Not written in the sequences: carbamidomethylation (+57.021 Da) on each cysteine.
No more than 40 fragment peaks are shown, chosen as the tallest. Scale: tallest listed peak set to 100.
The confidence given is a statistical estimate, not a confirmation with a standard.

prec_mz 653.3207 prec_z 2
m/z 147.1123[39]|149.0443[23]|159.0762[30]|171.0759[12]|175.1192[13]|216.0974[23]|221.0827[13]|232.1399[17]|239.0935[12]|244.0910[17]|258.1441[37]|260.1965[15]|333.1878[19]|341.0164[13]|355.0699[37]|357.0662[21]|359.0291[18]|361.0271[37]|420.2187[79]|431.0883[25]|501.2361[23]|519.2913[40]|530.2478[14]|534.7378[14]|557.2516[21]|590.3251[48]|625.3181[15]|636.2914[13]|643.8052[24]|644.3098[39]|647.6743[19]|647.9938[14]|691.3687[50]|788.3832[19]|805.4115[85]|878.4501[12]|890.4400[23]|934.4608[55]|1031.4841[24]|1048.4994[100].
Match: TGVNENTAVSTGR
Confidence: very high
Theoretical neutral mass: 1304.6321 Da
Precursor mass error: -4.0 ppm
Matched intensity: 62%
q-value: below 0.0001
Observed mass: 1304.627 Da
Order not shown by the fragments: T1-G2
Fragment annotation: y1 (175.1192); y2 (232.1399); y3 (333.1878); y4 (420.2187); y5 (519.2913); y6 (590.3251); y7 (691.3687); y8 (805.4115); y9 (934.4608); y10 (1048.4994); b2 (159.0762); b3 (258.1441); b5 (501.2361); y8-NH3 (788.3832); y10-NH3 (1031.4841); precursor-H2O++ (644.3098); int NT (216.0974); int NE (244.0910)

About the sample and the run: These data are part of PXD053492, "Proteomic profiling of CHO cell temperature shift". Sample from Cricetulus griseus. Conditions of this sample: strain: CHO-K1 (monoclonal antibody producing); material: cells; medium: SFM-II; treatment: temperature shift to 31 °C. The digesting enzyme was trypsin. Mass spectrometer Orbitrap Eclipse, fragmentation HCD.